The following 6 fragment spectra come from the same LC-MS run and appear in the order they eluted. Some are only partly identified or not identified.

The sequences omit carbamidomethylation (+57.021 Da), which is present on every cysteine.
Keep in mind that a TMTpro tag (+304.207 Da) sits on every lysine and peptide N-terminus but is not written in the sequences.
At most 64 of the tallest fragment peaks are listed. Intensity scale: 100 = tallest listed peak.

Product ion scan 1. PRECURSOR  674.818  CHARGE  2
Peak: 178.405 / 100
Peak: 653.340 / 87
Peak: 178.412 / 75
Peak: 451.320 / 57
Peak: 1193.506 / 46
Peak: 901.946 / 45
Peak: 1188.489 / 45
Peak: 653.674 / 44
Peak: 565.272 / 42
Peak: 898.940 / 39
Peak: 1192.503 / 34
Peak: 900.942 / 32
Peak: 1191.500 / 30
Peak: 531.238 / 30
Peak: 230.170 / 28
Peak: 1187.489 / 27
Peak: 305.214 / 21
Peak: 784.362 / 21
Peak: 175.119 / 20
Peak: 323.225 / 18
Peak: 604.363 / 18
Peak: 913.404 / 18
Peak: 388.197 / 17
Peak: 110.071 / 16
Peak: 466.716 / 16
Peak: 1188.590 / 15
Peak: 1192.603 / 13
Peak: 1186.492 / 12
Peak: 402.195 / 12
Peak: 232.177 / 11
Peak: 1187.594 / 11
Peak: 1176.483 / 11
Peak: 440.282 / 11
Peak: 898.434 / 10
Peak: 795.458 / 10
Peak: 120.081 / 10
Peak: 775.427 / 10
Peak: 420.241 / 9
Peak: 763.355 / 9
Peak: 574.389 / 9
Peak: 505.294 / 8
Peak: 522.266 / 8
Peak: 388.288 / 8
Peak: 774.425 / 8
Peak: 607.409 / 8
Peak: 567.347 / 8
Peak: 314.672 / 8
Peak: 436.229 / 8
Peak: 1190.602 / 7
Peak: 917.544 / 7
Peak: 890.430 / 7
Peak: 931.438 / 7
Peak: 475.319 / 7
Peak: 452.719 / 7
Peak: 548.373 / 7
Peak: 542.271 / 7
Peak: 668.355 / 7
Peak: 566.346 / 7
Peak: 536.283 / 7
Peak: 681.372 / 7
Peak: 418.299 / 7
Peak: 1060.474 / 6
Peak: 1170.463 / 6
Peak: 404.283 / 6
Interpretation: GCFDEFNR 0.70
Identified fragments:
immonium F: 120.081
y1: 175.119
whole tag: 305.214
y3: 436.229
b2: 522.266
y4: 565.272
b4: 784.362
b5: 913.404
b6: 1060.474

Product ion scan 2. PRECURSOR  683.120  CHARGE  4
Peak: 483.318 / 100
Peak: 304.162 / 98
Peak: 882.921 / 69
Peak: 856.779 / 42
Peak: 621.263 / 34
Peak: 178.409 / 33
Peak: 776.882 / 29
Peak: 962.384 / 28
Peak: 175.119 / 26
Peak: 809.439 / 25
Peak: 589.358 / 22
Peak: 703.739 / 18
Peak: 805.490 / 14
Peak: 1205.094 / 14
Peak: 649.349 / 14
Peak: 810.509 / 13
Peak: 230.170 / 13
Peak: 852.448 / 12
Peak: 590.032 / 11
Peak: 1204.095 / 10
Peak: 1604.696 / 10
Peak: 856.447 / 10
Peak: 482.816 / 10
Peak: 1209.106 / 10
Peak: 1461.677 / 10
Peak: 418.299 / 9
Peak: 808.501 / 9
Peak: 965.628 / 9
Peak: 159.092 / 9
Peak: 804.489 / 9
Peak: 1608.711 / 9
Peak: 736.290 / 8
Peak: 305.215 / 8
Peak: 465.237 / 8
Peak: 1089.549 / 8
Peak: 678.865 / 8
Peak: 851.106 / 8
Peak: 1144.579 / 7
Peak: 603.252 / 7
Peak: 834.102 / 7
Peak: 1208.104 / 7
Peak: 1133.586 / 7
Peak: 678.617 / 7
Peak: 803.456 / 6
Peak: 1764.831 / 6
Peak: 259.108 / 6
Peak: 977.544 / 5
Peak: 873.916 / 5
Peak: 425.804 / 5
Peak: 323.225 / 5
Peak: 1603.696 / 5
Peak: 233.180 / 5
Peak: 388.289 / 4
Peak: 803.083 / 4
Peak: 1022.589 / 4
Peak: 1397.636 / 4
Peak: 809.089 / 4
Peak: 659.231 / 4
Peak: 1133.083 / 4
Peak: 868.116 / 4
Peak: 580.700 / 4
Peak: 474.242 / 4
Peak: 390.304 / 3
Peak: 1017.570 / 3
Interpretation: IKDPDASKPEDW(+15.99)DER 0.75
Identified fragments:
immonium W: 159.092
y1: 175.119
y2: 304.162
whole tag: 305.215
a1: 390.304
b1: 418.299
b2^2+: 425.804
b3^2+: 483.318
b5^2+: 589.358
b8^3+: 590.032
y4-H2O: 603.252
y4: 621.263
internal-PEDW(+15.99)D: 659.231
precursor-H2O^4+: 678.617
precursor-NH3^4+: 678.865
b11^3+: 703.739
y5: 736.290
y10^2+: 776.882
internal-PDASK: 803.456
b13^3+: 809.439
b14^3+: 852.448
y12-H2O^2+: 873.916
y12^2+: 882.921
y7: 962.384
b3: 965.628
y12: 1764.831

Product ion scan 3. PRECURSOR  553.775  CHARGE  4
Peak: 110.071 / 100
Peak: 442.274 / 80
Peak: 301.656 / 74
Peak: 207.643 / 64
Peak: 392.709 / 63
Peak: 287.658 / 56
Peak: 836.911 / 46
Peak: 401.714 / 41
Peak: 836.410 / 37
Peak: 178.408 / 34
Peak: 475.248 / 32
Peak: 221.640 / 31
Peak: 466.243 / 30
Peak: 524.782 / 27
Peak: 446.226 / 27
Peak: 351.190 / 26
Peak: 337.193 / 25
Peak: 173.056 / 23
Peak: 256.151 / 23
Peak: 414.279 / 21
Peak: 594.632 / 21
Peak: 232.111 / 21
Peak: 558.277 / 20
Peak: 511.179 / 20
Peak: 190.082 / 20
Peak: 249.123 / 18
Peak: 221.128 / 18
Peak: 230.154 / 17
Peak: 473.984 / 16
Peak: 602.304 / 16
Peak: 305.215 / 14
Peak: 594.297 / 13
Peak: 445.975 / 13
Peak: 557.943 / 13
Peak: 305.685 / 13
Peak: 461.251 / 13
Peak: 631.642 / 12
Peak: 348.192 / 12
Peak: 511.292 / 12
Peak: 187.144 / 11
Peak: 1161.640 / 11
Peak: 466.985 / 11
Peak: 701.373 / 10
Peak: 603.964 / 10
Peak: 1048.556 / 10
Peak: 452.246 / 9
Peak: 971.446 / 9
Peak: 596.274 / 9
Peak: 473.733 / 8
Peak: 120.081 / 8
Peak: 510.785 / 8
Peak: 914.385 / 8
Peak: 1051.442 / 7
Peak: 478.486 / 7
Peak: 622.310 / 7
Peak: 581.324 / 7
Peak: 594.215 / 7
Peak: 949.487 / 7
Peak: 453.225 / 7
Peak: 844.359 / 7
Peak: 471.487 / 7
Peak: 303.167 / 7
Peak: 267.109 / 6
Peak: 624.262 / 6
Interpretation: HCVTFVLHEEDHTLGN 0.99
Theoretical neutral mass: 2211.0703 Da | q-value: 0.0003 | Source protein: DNA-directed RNA polymerases I and III subunit RPAC2 (POLR1D, P0DPB6) | Order not shown by the fragments: E9-D11, H12-T13, G15-N16
Identified fragments:
immonium H: 110.071
immonium F: 120.081
y2-NH3: 173.056
y2: 190.082
internal-TF-CO: 221.128
b1^2+: 221.640
internal-TF: 249.123
internal-HE: 267.109
b2^2+: 301.656
y3: 303.167
whole tag: 305.215
internal-VTF: 348.192
b3^2+: 351.190
b4-H2O^2+: 392.709
b4^2+: 401.714
a1: 414.279
b1: 442.274
b5-H2O^2+: 466.243
b5^2+: 475.248
internal-HEED: 511.179
b6^2+: 524.782
b11^3+: 557.943
b11^3+ iso1: 558.277
b7^2+: 581.324
b2: 602.304
b3: 701.373
b11^2+: 836.410
b11^2+ iso1: 836.911
y8: 914.385
b5: 949.487
b6: 1048.556
y9: 1051.442
b7: 1161.640

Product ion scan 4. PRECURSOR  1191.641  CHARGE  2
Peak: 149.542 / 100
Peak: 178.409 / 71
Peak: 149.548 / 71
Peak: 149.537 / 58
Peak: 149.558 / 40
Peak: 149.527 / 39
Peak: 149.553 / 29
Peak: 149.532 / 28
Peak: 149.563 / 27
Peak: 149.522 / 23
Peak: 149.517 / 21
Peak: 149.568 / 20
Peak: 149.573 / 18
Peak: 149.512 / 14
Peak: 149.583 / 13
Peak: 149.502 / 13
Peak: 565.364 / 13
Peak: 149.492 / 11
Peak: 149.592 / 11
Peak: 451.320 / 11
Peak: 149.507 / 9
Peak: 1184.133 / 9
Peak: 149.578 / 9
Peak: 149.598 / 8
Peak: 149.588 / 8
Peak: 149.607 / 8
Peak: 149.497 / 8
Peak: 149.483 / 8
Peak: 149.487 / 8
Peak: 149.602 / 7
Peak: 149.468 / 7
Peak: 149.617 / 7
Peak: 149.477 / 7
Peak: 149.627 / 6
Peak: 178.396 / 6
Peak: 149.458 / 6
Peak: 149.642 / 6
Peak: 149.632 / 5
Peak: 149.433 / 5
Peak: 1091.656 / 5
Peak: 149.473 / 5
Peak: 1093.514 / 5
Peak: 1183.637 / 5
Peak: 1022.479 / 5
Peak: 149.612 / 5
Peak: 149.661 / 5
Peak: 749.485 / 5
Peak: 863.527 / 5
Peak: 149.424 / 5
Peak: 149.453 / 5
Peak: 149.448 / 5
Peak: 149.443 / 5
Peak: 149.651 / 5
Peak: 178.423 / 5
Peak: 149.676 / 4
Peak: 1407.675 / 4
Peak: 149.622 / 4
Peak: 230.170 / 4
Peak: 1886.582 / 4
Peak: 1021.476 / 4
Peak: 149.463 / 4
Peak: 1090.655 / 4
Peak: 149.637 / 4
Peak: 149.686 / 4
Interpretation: GGQSEEEASINLNAINK 0.80
Identified fragments:
y1: 451.320
y2: 565.364
y4: 749.485
y5: 863.527
b7: 1021.476
b7 iso1: 1022.479
y7: 1090.655
y7 iso1: 1091.656

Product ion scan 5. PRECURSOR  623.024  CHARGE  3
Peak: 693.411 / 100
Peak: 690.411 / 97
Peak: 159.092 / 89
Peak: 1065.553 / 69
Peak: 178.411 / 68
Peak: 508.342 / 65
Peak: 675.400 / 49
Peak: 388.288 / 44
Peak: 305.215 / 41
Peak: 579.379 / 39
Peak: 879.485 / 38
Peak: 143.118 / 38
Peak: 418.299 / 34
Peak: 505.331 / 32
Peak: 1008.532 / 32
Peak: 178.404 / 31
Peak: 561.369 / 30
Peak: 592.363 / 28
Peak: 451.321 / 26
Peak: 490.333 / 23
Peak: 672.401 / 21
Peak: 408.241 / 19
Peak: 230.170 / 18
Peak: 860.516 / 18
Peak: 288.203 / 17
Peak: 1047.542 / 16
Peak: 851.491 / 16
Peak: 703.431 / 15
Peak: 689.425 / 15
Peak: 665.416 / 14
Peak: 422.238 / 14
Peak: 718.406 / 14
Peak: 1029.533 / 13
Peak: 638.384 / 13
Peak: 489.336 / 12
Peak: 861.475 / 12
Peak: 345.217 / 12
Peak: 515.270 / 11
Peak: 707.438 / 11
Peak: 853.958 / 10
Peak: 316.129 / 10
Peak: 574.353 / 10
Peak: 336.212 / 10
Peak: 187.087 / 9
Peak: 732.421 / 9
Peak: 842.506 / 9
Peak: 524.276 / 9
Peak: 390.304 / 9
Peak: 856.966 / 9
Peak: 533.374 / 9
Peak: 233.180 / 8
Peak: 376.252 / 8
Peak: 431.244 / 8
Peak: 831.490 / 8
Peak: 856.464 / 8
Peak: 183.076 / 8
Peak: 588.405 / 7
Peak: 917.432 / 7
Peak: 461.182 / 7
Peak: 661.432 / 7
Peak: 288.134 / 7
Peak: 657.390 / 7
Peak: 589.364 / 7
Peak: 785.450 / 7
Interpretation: no confident match

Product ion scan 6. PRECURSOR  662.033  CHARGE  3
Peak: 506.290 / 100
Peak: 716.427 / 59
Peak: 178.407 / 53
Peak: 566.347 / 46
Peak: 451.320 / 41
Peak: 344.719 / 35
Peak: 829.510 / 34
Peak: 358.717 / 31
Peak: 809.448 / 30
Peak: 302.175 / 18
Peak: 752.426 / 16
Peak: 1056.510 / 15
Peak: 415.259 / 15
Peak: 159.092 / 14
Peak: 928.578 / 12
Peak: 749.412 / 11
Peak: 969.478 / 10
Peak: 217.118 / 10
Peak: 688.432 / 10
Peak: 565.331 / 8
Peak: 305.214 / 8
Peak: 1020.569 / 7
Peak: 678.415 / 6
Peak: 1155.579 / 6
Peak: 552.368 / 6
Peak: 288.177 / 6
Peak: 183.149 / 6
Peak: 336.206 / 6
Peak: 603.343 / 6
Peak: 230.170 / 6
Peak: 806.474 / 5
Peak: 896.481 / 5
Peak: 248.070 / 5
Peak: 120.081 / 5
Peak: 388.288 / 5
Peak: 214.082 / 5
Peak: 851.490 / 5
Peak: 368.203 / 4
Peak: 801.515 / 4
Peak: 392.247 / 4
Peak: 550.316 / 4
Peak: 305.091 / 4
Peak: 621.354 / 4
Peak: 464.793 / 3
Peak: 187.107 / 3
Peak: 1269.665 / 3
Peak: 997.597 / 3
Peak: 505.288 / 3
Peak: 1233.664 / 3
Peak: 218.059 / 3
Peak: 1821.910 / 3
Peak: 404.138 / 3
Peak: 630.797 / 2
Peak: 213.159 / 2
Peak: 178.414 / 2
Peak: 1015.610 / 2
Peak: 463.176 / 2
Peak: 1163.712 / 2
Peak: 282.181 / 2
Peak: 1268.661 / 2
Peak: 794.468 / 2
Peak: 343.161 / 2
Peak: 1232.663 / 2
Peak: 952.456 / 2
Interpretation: SNPIIVSCGWDK 0.99
Theoretical neutral mass: 1983.0745 Da | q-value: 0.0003 | Source protein: Small ribosomal subunit protein RACK1 (RACK1, P63244) | Order not shown by the fragments: none
Identified fragments:
immonium W: 159.092
internal-VS: 187.107
internal-IV: 213.159
internal-CG: 218.059
internal-SC: 248.070
internal-SCG: 305.091
whole tag: 305.214
y3-NH3^2+: 368.203
b1: 392.247
internal-CGW: 404.138
y1: 451.320
b2: 506.290
y2: 566.347
b3: 603.343
a4: 688.432
b4: 716.427
y3: 752.426
a5: 801.515
y4: 809.448
b5: 829.510
b6: 928.578
y5-NH3: 952.456
y5: 969.478
b7-H2O: 997.597
b7: 1015.610
y6: 1056.510
y7: 1155.579
b9: 1232.663
b9 iso1: 1233.664
y8: 1268.661
y8 iso1: 1269.665

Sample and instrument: Biological source: Homo sapiens. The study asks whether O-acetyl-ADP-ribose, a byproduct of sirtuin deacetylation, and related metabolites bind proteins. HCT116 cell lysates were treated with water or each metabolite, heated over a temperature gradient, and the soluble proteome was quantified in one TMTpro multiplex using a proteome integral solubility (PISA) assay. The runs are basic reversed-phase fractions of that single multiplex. Experimental condition: strain: HCT116; material: cell lysate; extract: soluble fraction after 48-58 °C heat gradient; multiplexed treatments: water control, O-acetyl-ADP-ribose, ADP-ribose, nicotinamide, NAD, AMP (1 mM each). Enzymatic digestion was performed using trypsin. The instrument was Orbitrap Fusion Lumos, and the fragmentation method was HCD.